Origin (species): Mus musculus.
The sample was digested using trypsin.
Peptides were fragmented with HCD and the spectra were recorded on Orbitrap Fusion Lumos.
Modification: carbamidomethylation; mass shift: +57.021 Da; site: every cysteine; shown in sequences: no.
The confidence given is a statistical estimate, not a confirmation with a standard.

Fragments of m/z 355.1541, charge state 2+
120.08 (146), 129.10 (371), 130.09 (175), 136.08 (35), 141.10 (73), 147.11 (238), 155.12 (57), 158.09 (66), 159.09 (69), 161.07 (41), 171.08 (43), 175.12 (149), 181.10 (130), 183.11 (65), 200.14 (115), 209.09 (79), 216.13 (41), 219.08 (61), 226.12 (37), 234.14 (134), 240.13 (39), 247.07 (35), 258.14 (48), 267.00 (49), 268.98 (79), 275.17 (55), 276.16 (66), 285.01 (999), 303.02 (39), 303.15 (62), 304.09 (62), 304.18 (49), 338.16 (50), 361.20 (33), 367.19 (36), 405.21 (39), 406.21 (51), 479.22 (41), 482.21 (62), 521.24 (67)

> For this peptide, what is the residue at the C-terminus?
K = lysine.

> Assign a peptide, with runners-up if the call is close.
GMDMGAK (confidence 98%)

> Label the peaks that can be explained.
mz,ion
129.10,y1-H2O
130.09,y1-NH3
147.11,y1
161.07,a2
200.14,y2-H2O
258.14,y3-NH3
275.17,y3
304.09,b3
406.21,y4
521.24,y5

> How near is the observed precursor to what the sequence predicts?
The deviation from the calculated m/z of 355.1540 is +0.2 ppm.

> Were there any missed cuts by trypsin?
Missed sites: 0.